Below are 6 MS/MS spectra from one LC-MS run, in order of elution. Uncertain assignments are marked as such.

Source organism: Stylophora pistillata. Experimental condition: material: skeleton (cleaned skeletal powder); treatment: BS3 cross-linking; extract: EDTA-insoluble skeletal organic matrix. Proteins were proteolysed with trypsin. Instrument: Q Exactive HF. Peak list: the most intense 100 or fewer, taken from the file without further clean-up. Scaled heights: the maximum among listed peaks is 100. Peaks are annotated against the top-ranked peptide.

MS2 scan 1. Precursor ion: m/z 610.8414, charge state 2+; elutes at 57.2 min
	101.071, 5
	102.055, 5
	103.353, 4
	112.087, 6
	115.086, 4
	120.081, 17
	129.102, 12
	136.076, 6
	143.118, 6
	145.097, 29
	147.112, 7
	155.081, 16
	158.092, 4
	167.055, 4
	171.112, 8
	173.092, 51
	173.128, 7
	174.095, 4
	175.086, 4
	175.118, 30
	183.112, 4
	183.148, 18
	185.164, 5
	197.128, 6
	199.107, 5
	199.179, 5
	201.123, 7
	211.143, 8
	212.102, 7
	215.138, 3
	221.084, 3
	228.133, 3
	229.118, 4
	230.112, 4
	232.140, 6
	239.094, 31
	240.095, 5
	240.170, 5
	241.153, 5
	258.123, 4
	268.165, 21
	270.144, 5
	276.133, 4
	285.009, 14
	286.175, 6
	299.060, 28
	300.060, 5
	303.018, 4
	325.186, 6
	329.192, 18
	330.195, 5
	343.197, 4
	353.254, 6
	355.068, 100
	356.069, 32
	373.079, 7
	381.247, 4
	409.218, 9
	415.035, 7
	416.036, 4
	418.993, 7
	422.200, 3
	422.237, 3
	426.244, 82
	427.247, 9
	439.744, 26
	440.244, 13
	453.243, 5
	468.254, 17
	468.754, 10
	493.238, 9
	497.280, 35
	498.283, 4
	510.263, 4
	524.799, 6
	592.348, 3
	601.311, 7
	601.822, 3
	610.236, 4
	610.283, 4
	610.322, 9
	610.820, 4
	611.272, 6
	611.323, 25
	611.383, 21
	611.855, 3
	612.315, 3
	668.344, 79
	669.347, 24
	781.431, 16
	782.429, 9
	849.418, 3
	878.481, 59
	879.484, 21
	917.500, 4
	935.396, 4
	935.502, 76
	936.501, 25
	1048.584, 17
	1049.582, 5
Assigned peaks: none
Peptide candidates: unassigned

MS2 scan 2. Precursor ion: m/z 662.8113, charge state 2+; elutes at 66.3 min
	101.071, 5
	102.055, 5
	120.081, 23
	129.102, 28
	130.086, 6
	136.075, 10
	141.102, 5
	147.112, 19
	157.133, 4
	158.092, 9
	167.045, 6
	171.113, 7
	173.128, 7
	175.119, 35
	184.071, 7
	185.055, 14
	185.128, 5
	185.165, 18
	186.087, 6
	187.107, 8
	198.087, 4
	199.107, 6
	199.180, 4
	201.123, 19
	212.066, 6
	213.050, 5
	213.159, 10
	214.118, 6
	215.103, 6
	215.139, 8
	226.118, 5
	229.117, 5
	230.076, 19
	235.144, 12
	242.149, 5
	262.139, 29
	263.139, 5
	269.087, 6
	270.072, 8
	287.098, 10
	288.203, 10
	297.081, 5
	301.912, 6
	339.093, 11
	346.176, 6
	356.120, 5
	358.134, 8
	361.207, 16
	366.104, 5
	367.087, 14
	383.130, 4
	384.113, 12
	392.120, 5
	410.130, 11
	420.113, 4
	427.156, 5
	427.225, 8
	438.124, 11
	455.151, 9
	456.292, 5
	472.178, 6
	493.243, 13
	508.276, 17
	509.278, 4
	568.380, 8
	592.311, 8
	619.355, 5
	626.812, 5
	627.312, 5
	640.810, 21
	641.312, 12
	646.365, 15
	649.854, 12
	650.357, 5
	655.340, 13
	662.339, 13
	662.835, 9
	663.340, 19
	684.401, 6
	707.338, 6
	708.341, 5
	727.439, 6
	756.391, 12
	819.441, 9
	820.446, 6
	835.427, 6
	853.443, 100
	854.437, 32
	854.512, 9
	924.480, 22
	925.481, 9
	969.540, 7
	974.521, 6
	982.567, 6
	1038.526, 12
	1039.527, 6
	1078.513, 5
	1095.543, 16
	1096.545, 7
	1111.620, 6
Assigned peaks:
| m/z | ion |
|---|---|
| 853.443 | y7 |
| 262.139 | y2 |
| 129.102 | y1-H2O |
| 120.081 | Imm-F |
| 924.480 | y8 |
| 147.112 | y1 |
| 230.076 | b2 |
| 508.276 | y4 |
| 1095.543 | y10 |
| 361.207 | y3 |
| 655.340 | y5 |
| 493.243 | int PTFF |
| 1038.526 | y9 |
| 384.113 | b4-NH3 |
| 756.391 | y6 |
| 287.098 | b3 |
| 158.092 | int NA-CO |
| 925.481 | y8 isotope |
| 455.151 | b5-NH3 |
| 270.072 | b3-NH3 |
| 592.311 | int PTFFV |
| 187.107 | int VD-CO |
| 427.225 | y7(2+) |
| 358.134 | int N[Deamidated]GNA |
| 171.113 | int PT-CO |
| 1096.545 | y10 isotope |
| 472.178 | b5 |
| 130.086 | y1-NH3 |
| 199.107 | int PT |
| 269.087 | b3-H2O |
| 1039.527 | y9 isotope |
| 707.338 | int PTFFVD |
| 212.066 | b2-H2O |
| 215.103 | int VD |
| 186.087 | int NA |
| 346.176 | int PTF |
| 835.427 | y7-H2O |
| 213.050 | b2-NH3 |
| 708.341 | int PTFFVD isotope |
| 1078.513 | y10-NH3 |
| 383.130 | b4-H2O |
| 509.278 | y4 isotope |
Peptide candidates:
  NN[Deamidated]GNAPTFFVDK (strong)
  N[Deamidated]NGNAPTFFVDK (very weak)
The fragments leave the site open.
Mods: deamidation on N2 | Formula: C59H85N15O20 | Theoretical neutral mass: 1323.6095 Da | Precursor mass error: -1.1 ppm | Organism: Stylophora pistillata | Stretches of unproven order: N1-N2

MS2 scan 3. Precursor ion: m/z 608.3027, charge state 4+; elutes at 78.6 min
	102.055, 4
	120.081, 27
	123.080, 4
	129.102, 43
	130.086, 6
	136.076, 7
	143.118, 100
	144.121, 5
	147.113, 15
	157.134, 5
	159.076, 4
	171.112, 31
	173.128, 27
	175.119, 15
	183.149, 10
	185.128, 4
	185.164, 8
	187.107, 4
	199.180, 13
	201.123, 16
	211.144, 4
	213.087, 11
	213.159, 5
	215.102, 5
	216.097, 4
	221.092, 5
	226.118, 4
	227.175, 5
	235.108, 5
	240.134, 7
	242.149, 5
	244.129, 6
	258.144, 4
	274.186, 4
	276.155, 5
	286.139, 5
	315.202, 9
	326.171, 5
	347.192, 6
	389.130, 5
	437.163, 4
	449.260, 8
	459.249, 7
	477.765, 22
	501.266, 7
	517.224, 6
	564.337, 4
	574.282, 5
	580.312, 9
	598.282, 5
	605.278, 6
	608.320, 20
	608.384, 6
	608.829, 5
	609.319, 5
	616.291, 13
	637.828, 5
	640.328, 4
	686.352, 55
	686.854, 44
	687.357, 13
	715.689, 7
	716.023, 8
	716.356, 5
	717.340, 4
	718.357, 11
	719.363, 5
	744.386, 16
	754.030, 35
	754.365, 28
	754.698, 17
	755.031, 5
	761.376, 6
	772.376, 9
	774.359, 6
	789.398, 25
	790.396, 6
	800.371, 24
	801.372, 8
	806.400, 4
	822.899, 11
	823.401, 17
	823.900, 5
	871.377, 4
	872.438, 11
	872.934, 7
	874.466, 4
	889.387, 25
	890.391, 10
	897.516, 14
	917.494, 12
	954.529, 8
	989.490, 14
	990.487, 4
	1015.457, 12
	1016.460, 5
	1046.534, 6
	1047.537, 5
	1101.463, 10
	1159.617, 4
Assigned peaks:
| m/z | ion |
|---|---|
| 143.118 | a2 |
| 686.352 | y12(2+) |
| 686.854 | y12(2+) isotope |
| 129.102 | y1-H2O |
| 754.030 | y21(3+) |
| 171.112 | b2 |
| 754.365 | y21(3+) isotope |
| 173.128 | int VT-CO |
| 789.398 | y7 |
| 823.401 | y15(2+) isotope |
| 754.698 | y21(3+) 2nd isotope |
| 201.123 | int VT |
| 147.113 | y1 |
| 687.357 | y12(2+) 2nd isotope |
| 917.494 | y8 |
| 822.899 | y15(2+) |
| 872.438 | y16(2+) |
| 718.357 | y6 |
| 213.087 | int DP |
| 772.376 | y14(2+) |
| 580.312 | y10(2+) |
| 716.023 | y20(3+) isotope |
| 459.249 | y8(2+) |
| 715.689 | y20(3+) |
| 872.934 | y16(2+) isotope |
| 130.086 | y1-NH3 |
| 244.129 | int DK |
| 1046.534 | y9 |
| 347.192 | y3 |
| 790.396 | y7 isotope |
| 605.278 | y5 |
| 215.102 | int VN[Deamidated] |
| 286.139 | b3 |
| 637.828 | y11(2+) |
| 144.121 | a2 isotope |
| 823.900 | y15(2+) 2nd isotope |
| 716.356 | y20(3+) 2nd isotope |
| 1047.537 | y9 isotope |
| 276.155 | y2 |
| 157.134 | int AL-CO |
| 389.130 | int N[Deamidated]GTD |
| 719.363 | y6 isotope |
| 755.031 | y21(3+) 3rd isotope |
| 326.171 | int PDL |
| 102.055 | Imm-E |
| 1159.617 | y10 |
| 258.144 | a3 |
| 159.076 | int GT |
| 187.107 | int VN[Deamidated]-CO |
| 185.128 | int AL |
Peptide candidates:
  AVN[Deamidated]GTDKVTGDPDLEKALEEAEK (strong)
Mods: deamidation on N3 | Formula: C102H168N26O42 | Theoretical neutral mass: 2429.1809 Da | Precursor mass error: +0.3 ppm | Organism: Stylophora pistillata | Stretches of unproven order: A1-V2, G4-K7, G10-D11

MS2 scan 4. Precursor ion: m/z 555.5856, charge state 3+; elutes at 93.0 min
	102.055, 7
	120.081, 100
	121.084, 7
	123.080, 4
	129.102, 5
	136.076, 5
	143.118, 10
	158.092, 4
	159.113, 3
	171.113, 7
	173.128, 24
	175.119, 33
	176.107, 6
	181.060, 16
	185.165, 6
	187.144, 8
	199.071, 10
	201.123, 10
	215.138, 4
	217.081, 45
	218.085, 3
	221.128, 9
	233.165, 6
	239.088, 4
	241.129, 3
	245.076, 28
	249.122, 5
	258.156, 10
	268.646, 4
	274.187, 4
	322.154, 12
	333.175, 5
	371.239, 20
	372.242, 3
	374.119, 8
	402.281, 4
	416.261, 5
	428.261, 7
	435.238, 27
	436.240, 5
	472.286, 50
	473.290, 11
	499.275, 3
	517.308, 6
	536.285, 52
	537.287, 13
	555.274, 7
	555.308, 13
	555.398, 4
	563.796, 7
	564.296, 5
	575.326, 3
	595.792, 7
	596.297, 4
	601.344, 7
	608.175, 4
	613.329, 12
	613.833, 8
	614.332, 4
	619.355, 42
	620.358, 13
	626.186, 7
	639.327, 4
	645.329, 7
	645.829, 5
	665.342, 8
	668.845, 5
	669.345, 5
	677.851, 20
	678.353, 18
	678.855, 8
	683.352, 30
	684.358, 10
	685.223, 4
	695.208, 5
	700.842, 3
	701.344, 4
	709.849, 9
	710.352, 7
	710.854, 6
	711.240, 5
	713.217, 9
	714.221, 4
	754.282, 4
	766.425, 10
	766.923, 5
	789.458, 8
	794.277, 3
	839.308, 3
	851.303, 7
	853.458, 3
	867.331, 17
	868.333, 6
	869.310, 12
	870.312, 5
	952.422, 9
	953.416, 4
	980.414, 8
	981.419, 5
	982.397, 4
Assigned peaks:
| m/z | ion |
|---|---|
| 120.081 | Imm-F |
| 536.285 | y4 |
| 472.286 | y4-CH4SO |
| 217.081 | a2 |
| 619.355 | y5-CH4SO |
| 175.119 | y1 |
| 683.352 | y5 |
| 245.076 | b2 |
| 435.238 | y3 |
| 371.239 | y3-CH4SO |
| 537.287 | y4 isotope |
| 620.358 | y5-CH4SO isotope |
| 869.310 | b8 |
| 322.154 | y2 |
| 473.290 | y4-CH4SO isotope |
| 143.118 | int GL-CO |
| 258.156 | y2-CH4SO |
| 684.358 | y5 isotope |
| 713.217 | b6 |
| 221.128 | int FT-CO |
| 374.119 | b3 |
| 665.342 | y5-H2O |
| 789.458 | y7-CH4SO |
| 187.144 | int TL-CO |
| 851.303 | b8-H2O |
| 102.055 | Imm-E |
| 626.186 | b5 |
| 171.113 | int GL |
| 121.084 | Imm-F isotope |
| 333.175 | y5-H2O(2+) |
| 249.122 | int FT |
| 436.240 | y3 isotope |
| 695.208 | b6-H2O |
| 870.312 | b8 isotope |
| 685.223 | a6 |
| 608.175 | b5-H2O |
| 215.138 | int TL |
| 268.646 | y4(2+) |
| 714.221 | b6 isotope |
| 158.092 | y1-NH3 |
| 982.397 | b9 |
| 853.458 | y7 |
| 218.085 | a2 isotope |
| 794.277 | b7-H2O |
| 372.242 | y3-CH4SO isotope |
Peptide candidates:
  DEEVESVGLFTLM[Oxidation]R and an aluminium ion in place of three protons (+23.958 Da), position not fixed by the fragments (strong)
Organism: Stylophora pistillata

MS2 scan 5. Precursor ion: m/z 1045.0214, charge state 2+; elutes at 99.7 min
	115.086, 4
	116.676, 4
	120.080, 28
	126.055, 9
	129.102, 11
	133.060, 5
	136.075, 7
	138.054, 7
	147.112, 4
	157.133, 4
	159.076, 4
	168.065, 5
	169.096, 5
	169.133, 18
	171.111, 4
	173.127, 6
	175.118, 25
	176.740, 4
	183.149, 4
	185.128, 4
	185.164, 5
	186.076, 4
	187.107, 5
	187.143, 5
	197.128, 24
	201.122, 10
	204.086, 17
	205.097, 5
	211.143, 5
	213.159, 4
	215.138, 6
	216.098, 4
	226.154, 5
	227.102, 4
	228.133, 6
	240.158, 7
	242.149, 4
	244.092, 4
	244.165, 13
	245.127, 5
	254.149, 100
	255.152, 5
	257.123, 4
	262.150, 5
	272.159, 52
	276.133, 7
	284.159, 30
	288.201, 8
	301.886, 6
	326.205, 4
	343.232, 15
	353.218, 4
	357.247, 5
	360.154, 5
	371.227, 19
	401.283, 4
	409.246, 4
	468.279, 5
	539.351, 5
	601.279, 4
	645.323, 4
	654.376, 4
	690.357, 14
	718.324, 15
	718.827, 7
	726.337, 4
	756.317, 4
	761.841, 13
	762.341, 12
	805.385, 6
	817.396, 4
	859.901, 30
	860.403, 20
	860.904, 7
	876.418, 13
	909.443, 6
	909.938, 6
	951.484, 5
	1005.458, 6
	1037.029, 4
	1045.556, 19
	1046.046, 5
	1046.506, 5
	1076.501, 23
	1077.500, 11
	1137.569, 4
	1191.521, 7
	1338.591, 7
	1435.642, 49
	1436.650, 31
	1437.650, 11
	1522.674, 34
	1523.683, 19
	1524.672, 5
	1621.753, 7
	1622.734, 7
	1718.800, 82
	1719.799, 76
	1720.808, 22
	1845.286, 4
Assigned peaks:
| m/z | ion |
|---|---|
| 254.149 | b3-H2O |
| 1718.800 | y15 |
| 1719.799 | y15 isotope |
| 272.159 | b3 |
| 1435.642 | y12 |
| 1522.674 | y13 |
| 1436.650 | y12 isotope |
| 284.159 | int PVS |
| 859.901 | y15(2+) |
| 120.080 | Imm-F |
| 175.118 | y1 |
| 197.128 | int VP |
| 1076.501 | y9 |
| 1720.808 | y15 2nd isotope |
| 860.403 | y15(2+) isotope |
| 1523.683 | y13 isotope |
| 371.227 | b4 |
| 169.133 | int VP-CO |
| 718.324 | y12(2+) |
| 343.232 | a4 |
| 690.357 | y5 |
| 761.841 | y13(2+) |
| 876.418 | y7 |
| 244.165 | a3 |
| 762.341 | y13(2+) isotope |
| 1077.500 | y9 isotope |
| 1437.650 | y12 2nd isotope |
| 288.201 | y2 |
| 718.827 | y12(2+) isotope |
| 1191.521 | y10 |
| 1338.591 | y11 |
| 1621.753 | y14 |
| 860.904 | y15(2+) 2nd isotope |
| 1005.458 | y8 |
| 215.138 | int TI |
| 805.385 | y6 |
| 909.443 | y16(2+) |
| 909.938 | y16(2+) isotope |
| 468.279 | b5 |
| 187.143 | int TI-CO |
| 185.164 | int IV-CO |
| 255.152 | b3-H2O isotope |
| 169.096 | int VS-H2O |
| 245.127 | int PF |
| 360.154 | int PFD |
| 187.107 | int VS |
| 353.218 | b4-H2O |
| 654.376 | b7 |
| 159.076 | b2 |
| 213.159 | int IV |
| 401.283 | y3 |
Peptide candidates:
  GTIVPVSPFDAEADC[Carbamidomethyl]ELLR (very strong)
Mods: carbamidomethylation on C15 | Formula: C91H145N23O31S | Theoretical neutral mass: 2088.0198 Da | Precursor mass error: +4.1 ppm | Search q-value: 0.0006 | Organism: Stylophora pistillata | Stretches of unproven order: G1-T2, C15-E16

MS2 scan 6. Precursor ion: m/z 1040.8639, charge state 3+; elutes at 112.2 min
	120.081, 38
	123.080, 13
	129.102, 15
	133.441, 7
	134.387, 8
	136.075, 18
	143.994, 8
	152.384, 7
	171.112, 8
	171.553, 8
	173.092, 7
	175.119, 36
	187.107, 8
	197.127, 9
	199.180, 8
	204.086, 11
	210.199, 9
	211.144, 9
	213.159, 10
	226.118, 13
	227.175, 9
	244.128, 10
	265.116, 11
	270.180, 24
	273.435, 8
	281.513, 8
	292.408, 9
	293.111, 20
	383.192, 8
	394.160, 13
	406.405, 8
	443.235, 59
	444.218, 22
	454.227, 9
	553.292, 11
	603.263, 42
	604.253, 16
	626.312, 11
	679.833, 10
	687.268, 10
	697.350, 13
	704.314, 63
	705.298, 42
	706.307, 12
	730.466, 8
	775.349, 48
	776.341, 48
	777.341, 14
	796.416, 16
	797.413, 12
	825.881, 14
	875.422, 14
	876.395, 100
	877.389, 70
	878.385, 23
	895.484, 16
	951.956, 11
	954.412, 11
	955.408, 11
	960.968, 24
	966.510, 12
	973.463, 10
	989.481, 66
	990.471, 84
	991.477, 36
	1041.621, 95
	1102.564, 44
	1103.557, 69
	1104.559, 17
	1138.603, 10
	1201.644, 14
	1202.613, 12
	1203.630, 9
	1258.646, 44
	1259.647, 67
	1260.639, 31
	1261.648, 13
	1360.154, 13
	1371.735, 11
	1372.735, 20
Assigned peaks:
| m/z | ion |
|---|---|
| 876.395 | y8 |
| 1259.647 | b24(2+) |
| 989.481 | y9 |
| 704.314 | y6 |
| 443.235 | y4 |
| 775.349 | y7 |
| 1102.564 | y10 |
| 1258.646 | y12 |
| 603.263 | y5 |
| 120.081 | Imm-F |
| 175.119 | y1 |
| 270.180 | int VLG |
| 293.111 | b2 |
| 136.075 | Imm-Y |
| 1201.644 | y11 |
| 875.422 | b16(2+) |
| 825.881 | b15(2+) |
| 394.160 | b3 |
| 1371.735 | y13 |
| 955.408 | b8 isotope |
| 553.292 | int PDGLAV |
| 954.412 | b8 |
| 265.116 | a2 |
| 951.956 | b18-NH3(2+) |
| 244.128 | int DK |
| 213.159 | int VL |
| 454.227 | int PDGLA |
| 227.175 | int LI |
| 171.112 | int AV |
| 383.192 | int PDGL |
| 199.180 | int LI-CO |
| 173.092 | int TA |
Peptide candidates:
  YETFQN[Deamidated]AVDKPDGLAVLGVLITATC[Carbamidomethyl]PGNR (moderate)
  YETFQ[Deamidated]NAVDKPDGLAVLGVLITATC[Carbamidomethyl]PGNR (very weak)
The fragments leave the site open.
Organism: Stylophora pistillata